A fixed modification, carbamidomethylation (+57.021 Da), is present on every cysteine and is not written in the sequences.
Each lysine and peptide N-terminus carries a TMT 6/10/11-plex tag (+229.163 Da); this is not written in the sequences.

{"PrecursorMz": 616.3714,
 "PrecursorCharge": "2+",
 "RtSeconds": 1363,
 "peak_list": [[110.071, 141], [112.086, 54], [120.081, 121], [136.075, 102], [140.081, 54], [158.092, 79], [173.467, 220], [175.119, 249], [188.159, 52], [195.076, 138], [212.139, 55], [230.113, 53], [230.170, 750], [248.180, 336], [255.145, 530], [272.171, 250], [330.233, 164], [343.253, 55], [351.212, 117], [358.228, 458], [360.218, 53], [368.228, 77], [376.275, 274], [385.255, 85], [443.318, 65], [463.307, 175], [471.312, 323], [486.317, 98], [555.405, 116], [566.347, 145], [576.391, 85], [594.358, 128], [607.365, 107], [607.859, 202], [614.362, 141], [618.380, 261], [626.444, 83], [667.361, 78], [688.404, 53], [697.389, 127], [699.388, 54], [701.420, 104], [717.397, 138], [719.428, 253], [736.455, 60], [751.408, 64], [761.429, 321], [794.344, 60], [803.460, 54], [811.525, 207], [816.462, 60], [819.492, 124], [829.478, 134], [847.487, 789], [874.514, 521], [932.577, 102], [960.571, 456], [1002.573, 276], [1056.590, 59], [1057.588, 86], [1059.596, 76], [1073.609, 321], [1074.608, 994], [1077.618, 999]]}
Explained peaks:
m/z 175.119: y1 +R
m/z 272.171: y2 +P
m/z 385.255: y3 +L
m/z 614.362: y5 +TQ
m/z 761.429: y6 +F
m/z 874.514: y7 +I
m/z 358.228: b1 +Q
m/z 471.312: b2 +I
m/z 618.380: b3 +F
m/z 719.428: b4 +T
m/z 847.487: b5 +Q
m/z 960.571: b6 +L
m/z 158.092: y1-17
m/z 255.145: y2-17
m/z 368.228: y3-17
m/z 701.420: b4-18
m/z 829.478: b5-18
m/z 330.233: a1
m/z 443.318: a2
m/z 819.492: a5
m/z 932.577: a6
m/z 607.365: prec-18(2+)
m/z 607.859: prec-17(2+)
m/z 230.113: int TQ
m/z 112.086: imm R-17
m/z 120.081: imm F
m/z 230.170: cleaved tag
Candidates:
1) QIFTQLPR (99%)
Modifications: only the fixed ones
Error: -0.4 ppm
Cleavages seen: 7 of 7
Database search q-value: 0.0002
Source protein: HTH CENPB-type domain-containing protein (CTHT_0036780, G0S7L7)
Residues: 129-136
Neutral mass: 1230.728 Da
Residues the ladder does not order: none

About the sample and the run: Biological source: Thermochaetoides thermophila. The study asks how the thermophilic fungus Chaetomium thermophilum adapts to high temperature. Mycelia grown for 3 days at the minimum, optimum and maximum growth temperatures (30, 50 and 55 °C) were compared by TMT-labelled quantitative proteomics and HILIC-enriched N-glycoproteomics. Sample details: strain: CGMCC 3.17990; material: mycelium; medium: CCM medium; time: 3 days growth; temperature: 30, 50 and 55 °C mixed in one TMT set; fraction: 15. Proteins were proteolysed with trypsin. Mass spectrometer Q Exactive Plus, fragmentation HCD.